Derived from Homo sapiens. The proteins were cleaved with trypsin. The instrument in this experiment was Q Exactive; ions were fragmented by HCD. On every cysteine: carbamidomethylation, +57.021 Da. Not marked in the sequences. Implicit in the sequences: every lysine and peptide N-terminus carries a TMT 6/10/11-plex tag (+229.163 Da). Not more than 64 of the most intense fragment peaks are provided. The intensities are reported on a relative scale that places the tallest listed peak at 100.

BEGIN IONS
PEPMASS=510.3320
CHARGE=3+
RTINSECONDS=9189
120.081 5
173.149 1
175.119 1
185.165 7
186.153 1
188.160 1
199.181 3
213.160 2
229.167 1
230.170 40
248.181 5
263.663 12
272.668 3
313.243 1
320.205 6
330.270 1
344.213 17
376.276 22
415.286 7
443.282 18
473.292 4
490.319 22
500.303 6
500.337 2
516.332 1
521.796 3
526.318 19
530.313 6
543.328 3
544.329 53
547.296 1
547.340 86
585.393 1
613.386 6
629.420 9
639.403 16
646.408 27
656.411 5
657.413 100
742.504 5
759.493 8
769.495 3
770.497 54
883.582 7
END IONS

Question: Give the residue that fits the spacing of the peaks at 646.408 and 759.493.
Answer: The residue matching the gap of 113.085 is leucine or isoleucine (L/I), residue mass 113.084.

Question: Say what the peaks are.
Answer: 376.276 (y1), 490.319 (y2), 547.340 (y3), 646.408 (y4), 759.493 (y5), 344.213 (b1), 443.282 (b2), 544.329 (b3), 657.413 (b4), 770.497 (b5), 883.582 (b6), 473.292 (y2-NH3), 530.313 (y3-NH3), 526.318 (b3-H2O), 639.403 (b4-H2O), 415.286 (a2), 516.332 (a3), 629.420 (a4), 742.504 (a5), 185.165 (int(LV-CO)), 213.160 (int(LV)), 230.170 (intact tag)

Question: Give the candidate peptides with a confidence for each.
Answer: {"NVTLILVGNK": "99%"}

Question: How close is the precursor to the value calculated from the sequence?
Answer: Referenced to the computed m/z of 510.3324, the error is -0.8 ppm.

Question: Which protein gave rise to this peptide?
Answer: Ras-related and estrogen-regulated growth inhibitor (RERG, Q96A58), residues 110 to 119.

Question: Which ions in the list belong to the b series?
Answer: b1, b2, b3, b4, b5 and b6.

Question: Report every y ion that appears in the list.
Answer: y1, y2, y3, y4 and y5.